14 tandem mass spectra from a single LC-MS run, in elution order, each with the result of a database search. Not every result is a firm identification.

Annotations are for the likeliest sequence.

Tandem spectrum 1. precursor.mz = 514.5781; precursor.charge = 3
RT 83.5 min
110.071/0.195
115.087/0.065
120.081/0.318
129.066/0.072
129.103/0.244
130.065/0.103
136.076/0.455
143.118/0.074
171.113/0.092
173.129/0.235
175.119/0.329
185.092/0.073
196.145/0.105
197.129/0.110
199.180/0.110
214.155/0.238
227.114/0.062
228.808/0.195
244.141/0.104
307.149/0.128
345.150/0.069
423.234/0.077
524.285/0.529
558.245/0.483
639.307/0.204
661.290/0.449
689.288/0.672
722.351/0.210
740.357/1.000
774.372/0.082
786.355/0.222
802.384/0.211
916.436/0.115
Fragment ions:
ion	m/z
y1+ +R	175.119
y3+ +TF	423.234
y4+ +T	524.285
y5+ +D	639.307
y6+ +T	740.357
b2+ +SR	244.141
b5+ +PGC(cam)	558.245
b6+ +M	689.288
b6++	345.150
b7+ +I	802.384
y6-H2O+	722.351
b2-NH3+	227.114
a6+	661.290
a7+	774.372
immonium F	120.081
Sequence: SRPGC(cam)MITDTTFR
Certainty: very strong, 99%

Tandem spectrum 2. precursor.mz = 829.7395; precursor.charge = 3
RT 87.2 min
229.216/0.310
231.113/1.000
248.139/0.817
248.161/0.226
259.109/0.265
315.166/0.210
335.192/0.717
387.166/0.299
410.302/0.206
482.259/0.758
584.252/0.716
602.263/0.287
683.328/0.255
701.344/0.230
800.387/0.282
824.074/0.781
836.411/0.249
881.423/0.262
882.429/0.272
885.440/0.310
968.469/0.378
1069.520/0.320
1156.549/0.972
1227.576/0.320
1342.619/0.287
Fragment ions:
ion	m/z
y2+ +TK	248.161
y3+ +S	335.192
y4+ +F	482.259
y8+	881.423
y9+ +S	968.469
y10+ +T	1069.520
y11+ +S	1156.549
y12+ +A	1227.576
y13+ +D	1342.619
y15++ +EK	800.387
y17++ +VA	885.440
b2-NH3+	259.109
b3-NH3+	387.166
b5-NH3+	602.263
b13-NH3++	701.344
a2+	248.139
precursor-NH3+++	824.074
int. NTV	315.166
y8+ isotope	882.429
Sequence: QFQNTVVAEKDASTSGNEVFSTK
Certainty: very strong, 99%

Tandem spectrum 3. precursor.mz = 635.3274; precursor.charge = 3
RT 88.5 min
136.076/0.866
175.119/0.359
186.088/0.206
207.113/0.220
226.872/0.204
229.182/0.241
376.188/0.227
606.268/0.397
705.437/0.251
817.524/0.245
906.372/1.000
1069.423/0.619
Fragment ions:
ion	m/z
y1+ +R	175.119
y5+	606.268
y8+ +GQD	906.372
y9+ +Y	1069.423
b7-NH3+	705.437
b8-H2O+	817.524
int. GQ	186.088
immonium Y	136.076
Sequence: QKLGPVVIYGQDAEC(cam)AR
Certainty: strong, 90%

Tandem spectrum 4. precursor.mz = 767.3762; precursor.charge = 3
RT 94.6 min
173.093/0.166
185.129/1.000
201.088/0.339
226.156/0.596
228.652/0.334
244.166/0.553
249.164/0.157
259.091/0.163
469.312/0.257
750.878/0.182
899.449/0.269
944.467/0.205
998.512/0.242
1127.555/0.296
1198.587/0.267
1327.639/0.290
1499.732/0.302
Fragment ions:
ion	m/z
y2+ +PK	244.166
y4+ +PK	469.312
y8+	899.449
y9+ +V	998.512
y10+ +E	1127.555
y11+ +A	1198.587
y12+ +E	1327.639
y14+ +TA	1499.732
b2+ +LA	185.129
y2-H2O+	226.156
int. TA	173.093
int. AE	201.088
int. EE	259.091
Sequence: LAEESVTATAEAEVDEDAPKPK
Certainty: strong, 90%

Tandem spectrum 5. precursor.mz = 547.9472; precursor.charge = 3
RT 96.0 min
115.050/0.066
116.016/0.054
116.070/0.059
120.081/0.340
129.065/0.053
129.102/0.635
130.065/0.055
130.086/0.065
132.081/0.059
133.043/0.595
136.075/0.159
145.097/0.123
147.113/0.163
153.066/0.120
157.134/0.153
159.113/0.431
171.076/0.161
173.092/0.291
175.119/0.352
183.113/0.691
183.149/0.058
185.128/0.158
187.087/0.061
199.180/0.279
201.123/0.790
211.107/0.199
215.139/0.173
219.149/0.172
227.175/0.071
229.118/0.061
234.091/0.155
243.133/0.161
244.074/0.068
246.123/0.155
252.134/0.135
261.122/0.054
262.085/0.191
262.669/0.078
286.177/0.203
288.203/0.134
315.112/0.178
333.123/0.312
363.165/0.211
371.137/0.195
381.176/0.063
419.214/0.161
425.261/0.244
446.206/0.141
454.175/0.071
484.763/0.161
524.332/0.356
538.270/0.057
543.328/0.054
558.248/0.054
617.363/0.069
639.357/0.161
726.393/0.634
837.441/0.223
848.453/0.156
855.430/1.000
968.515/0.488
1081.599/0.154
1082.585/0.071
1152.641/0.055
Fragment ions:
ion	m/z
y1+ +R	175.119
y2+ +I	288.203
y3+ +H	425.261
y4+ +V	524.332
y4++	262.669
y5+ +D	639.357
y6+ +S	726.393
y7+ +E	855.430
y8+ +I	968.515
y8++	484.763
y9+ +L	1081.599
y10+ +A	1152.641
b2+ +EV	229.118
y7-H2O++	419.214
b2-H2O+	211.107
b3-H2O+	371.137
a2+	201.123
int. TAL	286.177
int. C(cam)TA-H2O	315.112
int. C(cam)TA	333.123
int. C(cam)TAL	446.206
immonium C(cam)	133.043
Sequence: EVC(cam)TALIESDVHIR
Certainty: very strong, 99%

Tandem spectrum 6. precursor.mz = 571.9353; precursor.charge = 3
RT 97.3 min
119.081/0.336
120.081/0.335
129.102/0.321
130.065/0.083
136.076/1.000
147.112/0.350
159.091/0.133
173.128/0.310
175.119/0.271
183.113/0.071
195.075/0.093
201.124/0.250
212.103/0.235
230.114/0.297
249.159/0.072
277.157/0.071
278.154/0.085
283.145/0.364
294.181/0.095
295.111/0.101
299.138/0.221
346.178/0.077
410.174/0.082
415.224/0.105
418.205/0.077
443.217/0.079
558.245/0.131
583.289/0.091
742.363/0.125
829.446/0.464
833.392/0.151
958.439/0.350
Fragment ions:
ion	m/z
y1+ +R	175.119
y3+ +MH	443.217
y4+ +D	558.245
y6+ +AL	742.363
y8+ +SE	958.439
b2+ +TQ	230.114
b2-H2O+	212.103
immonium Y	136.076
Sequence: TQYYTVSEALDMHR
Certainty: strong, 90%

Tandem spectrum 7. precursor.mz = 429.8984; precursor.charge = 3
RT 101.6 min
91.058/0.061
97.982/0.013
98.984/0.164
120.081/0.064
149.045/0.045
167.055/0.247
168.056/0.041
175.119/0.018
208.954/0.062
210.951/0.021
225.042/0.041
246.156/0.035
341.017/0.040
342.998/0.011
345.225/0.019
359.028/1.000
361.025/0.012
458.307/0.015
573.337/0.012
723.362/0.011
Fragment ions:
ion	m/z
y1+ +R	175.119
y2+ +A	246.156
y3+ +V	345.225
y4+ +L	458.307
y5+ +D	573.337
Sequence: GDRWSLDLVAR
Certainty: strong, 90%

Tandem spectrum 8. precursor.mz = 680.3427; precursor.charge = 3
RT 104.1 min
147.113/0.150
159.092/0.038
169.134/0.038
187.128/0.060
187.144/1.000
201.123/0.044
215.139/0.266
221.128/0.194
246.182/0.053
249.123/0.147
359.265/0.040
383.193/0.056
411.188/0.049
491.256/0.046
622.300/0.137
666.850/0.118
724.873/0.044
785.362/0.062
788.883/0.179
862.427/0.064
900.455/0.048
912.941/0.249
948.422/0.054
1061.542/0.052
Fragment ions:
ion	m/z
y1+ +K	147.113
y2+ +V	246.182
y3+ +L	359.265
y9+	1061.542
y12++ +TGI	666.850
y14++ +ED	788.883
y15++ +F	862.427
y16++ +T	912.941
b2+ +TI	215.139
a2+	187.144
int. TF-CO	221.128
int. TF	249.123
Sequence: TITFEDTGIGMNREDLVK
Certainty: strong, 90%

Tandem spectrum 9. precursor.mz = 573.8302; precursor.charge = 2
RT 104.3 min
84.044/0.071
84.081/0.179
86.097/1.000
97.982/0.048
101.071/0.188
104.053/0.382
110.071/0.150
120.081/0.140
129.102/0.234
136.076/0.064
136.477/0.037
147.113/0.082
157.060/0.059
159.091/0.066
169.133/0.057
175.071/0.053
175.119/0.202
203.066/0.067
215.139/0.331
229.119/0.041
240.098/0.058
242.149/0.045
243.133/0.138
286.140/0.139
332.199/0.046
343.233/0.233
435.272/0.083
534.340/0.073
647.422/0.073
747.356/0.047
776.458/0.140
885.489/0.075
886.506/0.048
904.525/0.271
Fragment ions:
ion	m/z
y1+ +R	175.119
y3+ +FI	435.272
y4+ +V	534.340
y5+ +L	647.422
y6+ +E	776.458
y7+ +Q	904.525
b2+ +IE	243.133
y7-H2O+	886.506
a2+	215.139
immonium E-H2O	84.044
immonium L/I	86.097
immonium Q	101.071
immonium F	120.081
Sequence: IEQELVFIR
Certainty: very strong, 99%

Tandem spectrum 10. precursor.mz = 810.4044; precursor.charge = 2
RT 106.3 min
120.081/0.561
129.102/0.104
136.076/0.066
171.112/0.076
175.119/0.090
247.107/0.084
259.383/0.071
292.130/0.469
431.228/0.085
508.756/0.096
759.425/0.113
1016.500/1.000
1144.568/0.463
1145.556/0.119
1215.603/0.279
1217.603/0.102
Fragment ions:
ion	m/z
y1+ +R	175.119
y6+	759.425
y8+ +PC(cam)	1016.500
y8++	508.756
y10+ +GA	1144.568
y11+ +A	1215.603
b3+ +SGF	292.130
immonium F	120.081
Sequence: SGFIAGAPC(cam)PITLC(cam)R
Certainty: strong, 90%

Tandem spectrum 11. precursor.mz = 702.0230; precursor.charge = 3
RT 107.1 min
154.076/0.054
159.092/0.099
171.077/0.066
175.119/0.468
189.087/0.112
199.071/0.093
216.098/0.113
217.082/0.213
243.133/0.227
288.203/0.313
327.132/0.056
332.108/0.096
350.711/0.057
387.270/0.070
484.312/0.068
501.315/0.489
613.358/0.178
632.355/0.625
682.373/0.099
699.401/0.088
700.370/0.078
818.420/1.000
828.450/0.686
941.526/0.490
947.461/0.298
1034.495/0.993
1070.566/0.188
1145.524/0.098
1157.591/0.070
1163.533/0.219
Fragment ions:
ion	m/z
y1+ +R	175.119
y2+ +L	288.203
y3+ +V	387.270
y4+ +N	501.315
y5+ +M	632.355
y7+ +DA	818.420
y8+ +E	947.461
y9+ +S	1034.495
y10+ +E	1163.533
b4+	484.312
b5+ +E	613.358
b7+ +SQ	828.450
b8+ +L	941.526
b9+ +E	1070.566
b10+ +S	1157.591
y10-H2O+	1145.524
b6-H2O+	682.373
int. ES-CO	189.087
int. ES-H2O	199.071
int. SQ	216.098
int. ES	217.082
int. LE	243.133
int. SED	332.108
Sequence: KLLEESQLESEDAMNVLR
Certainty: very strong, 99%

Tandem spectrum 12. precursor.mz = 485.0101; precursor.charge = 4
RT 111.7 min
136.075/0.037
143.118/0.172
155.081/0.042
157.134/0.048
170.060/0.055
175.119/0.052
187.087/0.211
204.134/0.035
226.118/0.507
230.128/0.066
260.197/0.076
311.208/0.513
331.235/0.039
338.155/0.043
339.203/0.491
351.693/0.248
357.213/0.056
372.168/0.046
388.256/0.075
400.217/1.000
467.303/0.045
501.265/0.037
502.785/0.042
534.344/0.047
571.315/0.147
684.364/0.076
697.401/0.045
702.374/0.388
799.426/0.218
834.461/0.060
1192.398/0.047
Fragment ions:
ion	m/z
y1+ +R	175.119
y4+ +FIV	534.344
y5+ +Y	697.401
y6+ +H	834.461
y8++ +GI	502.785
y9++ +H	571.315
y11++ +PE	684.364
a2+	230.128
immonium Y	136.075
Sequence: AWQALPEHGIHYFIVR
Certainty: strong, 90%

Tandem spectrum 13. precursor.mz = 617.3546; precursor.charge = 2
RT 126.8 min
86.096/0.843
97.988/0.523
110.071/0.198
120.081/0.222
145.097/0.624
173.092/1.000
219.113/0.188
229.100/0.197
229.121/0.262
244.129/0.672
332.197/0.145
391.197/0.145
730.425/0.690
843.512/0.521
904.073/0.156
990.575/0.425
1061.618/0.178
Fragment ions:
ion	m/z
y6+	730.425
y7+ +L	843.512
y8+ +F	990.575
y9+ +A	1061.618
b2+ +TA	173.092
b3+ +A	244.129
b4+ +F	391.197
a2+	145.097
int. AF	219.113
int. AFL	332.197
immonium L/I	86.096
immonium F	120.081
Sequence: TAAFLLPIMTR
Certainty: strong, 90%

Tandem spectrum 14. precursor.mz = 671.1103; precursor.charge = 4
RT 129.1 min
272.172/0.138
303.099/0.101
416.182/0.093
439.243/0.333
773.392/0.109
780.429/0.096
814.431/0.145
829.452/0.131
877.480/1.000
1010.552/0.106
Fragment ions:
ion	m/z
y7+	780.429
y8+ +P	877.480
y8++	439.243
b8+	814.431
b10+ +PV	1010.552
b15++	829.452
Sequence: KIGESLADPVKYENLFPGFTQSLK
Certainty: weak, 60%

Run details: The sample was prepared from Caenorhabditis elegans. Sample conditions: material: whole animals, neuronal proteins labelled by TurboID; genotype: pan-neuronal pkc-1(A160E) gain of function; pan-neuronal TurboID; time: young adult; extract: streptavidin-enriched proteins, total peptides. The proteins had been digested by trypsin. Instrument: Q Exactive HF, HCD.